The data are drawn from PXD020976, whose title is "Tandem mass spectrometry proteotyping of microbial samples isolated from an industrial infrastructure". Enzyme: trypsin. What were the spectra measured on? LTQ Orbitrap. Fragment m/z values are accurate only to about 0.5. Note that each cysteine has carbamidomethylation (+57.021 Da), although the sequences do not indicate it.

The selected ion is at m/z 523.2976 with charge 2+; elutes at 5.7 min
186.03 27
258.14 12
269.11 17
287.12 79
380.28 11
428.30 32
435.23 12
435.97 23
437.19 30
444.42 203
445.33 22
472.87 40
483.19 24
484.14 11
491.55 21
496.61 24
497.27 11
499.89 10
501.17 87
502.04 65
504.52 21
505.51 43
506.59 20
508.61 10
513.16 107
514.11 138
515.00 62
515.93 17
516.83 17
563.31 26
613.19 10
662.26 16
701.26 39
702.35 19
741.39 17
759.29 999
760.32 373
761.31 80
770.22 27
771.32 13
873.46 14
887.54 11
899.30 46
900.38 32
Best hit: TGKPVSSIEK, secure
Modified residues: none; Calculated monoisotopic mass: 1044.5815 Da; Explained intensity: 68%; Bond coverage: 6 of 9; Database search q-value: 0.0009; Observed mass: 1044.581 Da; Residues the ladder does not order: P4-V5, S6-I8
Peaks accounted for:
  287.12 b(3)+
  444.42 y(8)++
  472.87 y(9)++
  483.19 b(5)+
  514.11 precursor-H2O++
  563.31 y(5)+
  759.29 y(7)+
  760.32 y(7)+ M+1
  770.22 b(8)+
  771.32 b(8)+ M+1
  899.30 b(9)+
  900.38 b(9)+ M+1